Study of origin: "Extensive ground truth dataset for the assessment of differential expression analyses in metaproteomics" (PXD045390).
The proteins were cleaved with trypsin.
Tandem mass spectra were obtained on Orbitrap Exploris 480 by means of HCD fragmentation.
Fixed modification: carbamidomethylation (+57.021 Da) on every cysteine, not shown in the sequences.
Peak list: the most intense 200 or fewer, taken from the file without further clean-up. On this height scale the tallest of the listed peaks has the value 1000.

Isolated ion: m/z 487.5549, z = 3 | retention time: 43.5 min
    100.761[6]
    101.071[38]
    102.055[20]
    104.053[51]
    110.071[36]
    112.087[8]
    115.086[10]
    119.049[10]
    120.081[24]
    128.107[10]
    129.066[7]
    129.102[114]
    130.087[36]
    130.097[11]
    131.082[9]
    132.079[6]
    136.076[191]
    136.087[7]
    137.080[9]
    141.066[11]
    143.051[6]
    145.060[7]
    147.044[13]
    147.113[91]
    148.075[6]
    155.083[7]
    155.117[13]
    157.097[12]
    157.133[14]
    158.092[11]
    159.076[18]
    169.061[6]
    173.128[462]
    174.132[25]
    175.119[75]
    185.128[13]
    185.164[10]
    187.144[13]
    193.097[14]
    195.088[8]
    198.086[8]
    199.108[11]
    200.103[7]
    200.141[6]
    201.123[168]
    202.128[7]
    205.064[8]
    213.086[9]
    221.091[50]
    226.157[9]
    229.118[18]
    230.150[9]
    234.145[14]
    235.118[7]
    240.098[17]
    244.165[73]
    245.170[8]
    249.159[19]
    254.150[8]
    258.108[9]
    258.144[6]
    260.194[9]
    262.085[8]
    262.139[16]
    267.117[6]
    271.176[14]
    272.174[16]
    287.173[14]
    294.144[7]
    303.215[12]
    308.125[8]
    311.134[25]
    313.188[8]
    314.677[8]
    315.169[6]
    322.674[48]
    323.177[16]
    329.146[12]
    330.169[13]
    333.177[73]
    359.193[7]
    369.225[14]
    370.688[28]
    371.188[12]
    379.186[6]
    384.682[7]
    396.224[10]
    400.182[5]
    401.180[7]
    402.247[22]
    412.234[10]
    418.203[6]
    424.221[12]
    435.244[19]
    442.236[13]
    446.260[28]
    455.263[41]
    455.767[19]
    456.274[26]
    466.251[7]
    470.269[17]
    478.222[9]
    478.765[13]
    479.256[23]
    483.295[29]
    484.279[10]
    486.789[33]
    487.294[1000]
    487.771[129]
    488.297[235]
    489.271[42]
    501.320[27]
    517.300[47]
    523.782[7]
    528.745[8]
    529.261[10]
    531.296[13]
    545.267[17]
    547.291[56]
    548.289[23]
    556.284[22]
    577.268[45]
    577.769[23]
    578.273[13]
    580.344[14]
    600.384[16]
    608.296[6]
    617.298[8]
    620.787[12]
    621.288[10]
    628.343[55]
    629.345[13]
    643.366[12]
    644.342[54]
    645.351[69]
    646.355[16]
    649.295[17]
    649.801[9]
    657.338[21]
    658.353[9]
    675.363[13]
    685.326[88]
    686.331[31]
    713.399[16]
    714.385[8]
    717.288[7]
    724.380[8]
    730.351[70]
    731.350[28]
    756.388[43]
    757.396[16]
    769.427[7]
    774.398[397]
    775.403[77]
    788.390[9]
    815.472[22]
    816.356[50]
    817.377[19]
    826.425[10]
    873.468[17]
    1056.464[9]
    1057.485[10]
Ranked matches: {"YGSPTNDM[+15.9949]FEKR": "good, 90%"}
Modified residues: oxidation on M8
Chemical formula: C62H93N17O22S
Calculated monoisotopic mass: 1459.6402 Da
Backbone bonds with an ion: 7 of 11
Assigned peaks: Y immonium (136.08), y1 (175.12), M immonium (104.05), b2 (221.09), y9^2 (577.27), F immonium (120.08), y9^2+i (577.77), E immonium (102.06), y11^2 (649.30), y9-CH4SO^2 (545.27), a2 (193.10), y9^2+2i (578.27), y2 (303.22), y10^2 (620.79), y1-NH3 (158.09), y10^2+i (621.29), y8 (1056.46), y11^2+i (649.80), Y immonium+i (137.08), y7^2 (478.22), y8^2 (528.75), y11-CH4SO^2 (617.30), R-NH3 immonium (112.09), b3 (308.13), b7-H2O (717.29)
Likely interfering peptide: TVEQAIADK, 2+, precursor 487.76. Ions: y1 (147.11), b2 (201.12), y2 (262.14), y3 (333.18), y4 (446.26), y5 (517.30), b5 (529.26), y6 (645.35), y7 (774.40), y8 (873.47)